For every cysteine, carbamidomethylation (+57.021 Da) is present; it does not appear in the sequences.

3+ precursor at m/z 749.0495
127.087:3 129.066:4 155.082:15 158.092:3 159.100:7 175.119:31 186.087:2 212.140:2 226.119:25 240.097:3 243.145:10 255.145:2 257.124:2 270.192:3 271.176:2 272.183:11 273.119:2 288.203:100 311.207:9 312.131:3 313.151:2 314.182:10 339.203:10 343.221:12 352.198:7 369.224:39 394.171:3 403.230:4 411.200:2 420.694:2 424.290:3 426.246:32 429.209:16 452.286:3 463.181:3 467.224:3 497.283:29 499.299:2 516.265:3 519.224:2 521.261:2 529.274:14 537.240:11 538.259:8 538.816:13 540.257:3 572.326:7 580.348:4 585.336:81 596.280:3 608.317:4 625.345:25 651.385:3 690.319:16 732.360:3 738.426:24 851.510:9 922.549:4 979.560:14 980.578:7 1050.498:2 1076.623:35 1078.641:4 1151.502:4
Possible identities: {"GAGSGPGAGQQ[+0.9840]QATPGALLQAGPPR": "35%", "GAGSGPGAGQQQ[+0.9840]ATPGALLQAGPPR": "35%", "GAGSGPGAGQ[+0.9840]QQATPGALLQAGPPR": "30%"}
Too few site-determining ions to place the modification firmly.
Source protein: U5 small nuclear ribonucleoprotein 40 kDa protein (SNRNP40, Q96DI7)
Location: 27-51
Observed mass: 2244.127 Da
Interpreted peaks (best match):
y1: 175.119
y3: 369.224
y4: 426.246
y5: 497.283
y6: 625.345
y7: 738.426
y8: 851.510
y9: 922.549
y10: 979.560
y11: 1076.623
y11++: 538.816
b2: 129.066
b3: 186.087
b4: 273.119
y2-NH3: 255.145
y3-NH3: 352.198
y6-NH3: 608.317
b5-H2O: 312.131
b8-H2O: 537.240
b14-H2O: 1151.502
a3: 158.092
internal GP-CO: 127.087
internal GP: 155.082
internal PGA: 226.119
internal AGQ: 257.124
internal PGAL: 339.203
internal PGAGQ: 411.200
internal PGALL: 452.286
internal PGALLQ: 580.348

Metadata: The biological material was derived from Homo sapiens. The data were collected using HCD fragmentation.